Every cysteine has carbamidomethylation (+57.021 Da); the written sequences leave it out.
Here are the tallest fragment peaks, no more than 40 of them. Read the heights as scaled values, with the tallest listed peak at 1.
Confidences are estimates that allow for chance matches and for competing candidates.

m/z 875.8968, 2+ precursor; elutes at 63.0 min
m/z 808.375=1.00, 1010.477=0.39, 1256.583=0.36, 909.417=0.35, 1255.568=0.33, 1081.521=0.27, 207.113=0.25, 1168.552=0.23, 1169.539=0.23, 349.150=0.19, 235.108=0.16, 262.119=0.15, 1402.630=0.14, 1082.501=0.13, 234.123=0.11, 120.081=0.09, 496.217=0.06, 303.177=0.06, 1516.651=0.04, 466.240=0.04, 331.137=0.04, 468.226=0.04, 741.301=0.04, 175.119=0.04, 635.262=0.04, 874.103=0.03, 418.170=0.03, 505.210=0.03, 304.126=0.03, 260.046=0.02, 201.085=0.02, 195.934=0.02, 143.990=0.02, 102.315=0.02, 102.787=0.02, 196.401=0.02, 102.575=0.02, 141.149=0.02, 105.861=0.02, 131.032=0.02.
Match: SFNFSSATTPNMYQR
Reliability: secure, 99%
Also possible: none
Elemental formula: C76H111N21O25S | Calculated mass: 1749.7781 Da | Precursor error: +0.6 ppm | Bond coverage: 11 of 14 | Organism: Drosophila melanogaster | Stretches of unproven order: S1-F2, P10-M12
Peak annotations:
  120.081 imm F
  175.119 y1
  207.113 a2
  234.123 internal FN-CO
  235.108 b2
  262.119 internal FN
  303.177 y2
  331.137 b3-H2O
  349.150 b3
  466.240 y3
  468.226 a4
  496.217 b4
  808.375 y6
  909.417 y7
  1010.477 y8
  1081.521 y9
  1168.552 y10
  1255.568 y11
  1402.630 y12

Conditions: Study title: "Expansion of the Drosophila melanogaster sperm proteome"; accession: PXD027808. The sample was prepared from Drosophila melanogaster. Sample details: strain: w1118; material: sperm from seminal vesicles; time: 7 days old; medium: cornmeal medium. The protease here was trypsin. Note that the instrument was Q Exactive.